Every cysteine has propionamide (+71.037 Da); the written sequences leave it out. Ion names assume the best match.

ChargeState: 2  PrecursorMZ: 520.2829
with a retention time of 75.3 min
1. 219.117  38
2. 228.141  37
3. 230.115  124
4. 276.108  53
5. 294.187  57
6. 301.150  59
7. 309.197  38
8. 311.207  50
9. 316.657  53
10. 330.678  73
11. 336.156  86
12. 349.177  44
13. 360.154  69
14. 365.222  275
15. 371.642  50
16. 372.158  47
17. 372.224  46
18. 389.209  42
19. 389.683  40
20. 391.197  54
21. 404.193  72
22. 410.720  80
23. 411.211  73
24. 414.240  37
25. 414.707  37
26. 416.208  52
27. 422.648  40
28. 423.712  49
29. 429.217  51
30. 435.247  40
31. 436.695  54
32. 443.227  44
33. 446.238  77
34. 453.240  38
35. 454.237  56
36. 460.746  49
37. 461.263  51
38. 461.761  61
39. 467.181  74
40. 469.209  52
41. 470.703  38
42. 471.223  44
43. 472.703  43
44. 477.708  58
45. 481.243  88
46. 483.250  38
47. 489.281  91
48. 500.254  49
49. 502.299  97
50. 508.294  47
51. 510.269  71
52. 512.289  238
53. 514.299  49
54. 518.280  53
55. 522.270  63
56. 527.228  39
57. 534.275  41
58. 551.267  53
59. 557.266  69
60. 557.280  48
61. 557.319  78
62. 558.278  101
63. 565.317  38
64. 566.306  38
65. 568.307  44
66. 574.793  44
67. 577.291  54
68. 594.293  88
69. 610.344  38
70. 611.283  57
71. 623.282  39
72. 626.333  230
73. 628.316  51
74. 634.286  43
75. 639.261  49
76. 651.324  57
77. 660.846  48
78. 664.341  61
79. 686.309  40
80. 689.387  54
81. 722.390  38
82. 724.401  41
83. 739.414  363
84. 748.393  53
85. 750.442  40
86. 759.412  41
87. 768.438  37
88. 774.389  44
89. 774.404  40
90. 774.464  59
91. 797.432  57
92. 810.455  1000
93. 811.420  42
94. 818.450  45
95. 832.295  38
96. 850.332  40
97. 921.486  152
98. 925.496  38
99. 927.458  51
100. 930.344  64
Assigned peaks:
230.12 b2
294.19 y2
301.15 b3
365.22 y3
414.24 b4
510.27 b5-H2O
512.29 y4
626.33 y5
722.39 y6-NH3
739.41 y6
810.46 y7
921.49 y8-NH3
Leading candidate: TQALNFAFK (confident)
Modifications: none | Precursor mass error: +1.4 ppm | Share of listed intensity explained: 36% | Bond coverage: 6 of 8 | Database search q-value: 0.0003 | Cleavage: one end was not made by the enzyme | Order not fixed by the main ion series: T1-Q2, F8-K9

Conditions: The sample material stems from Homo sapiens. Sample conditions: material: cerebral cortex; clinical group: chronic traumatic encephalopathy; extract: sarkosyl-insoluble fraction. Proteolysis was carried out with trypsin. MS instrument: timsTOF Pro.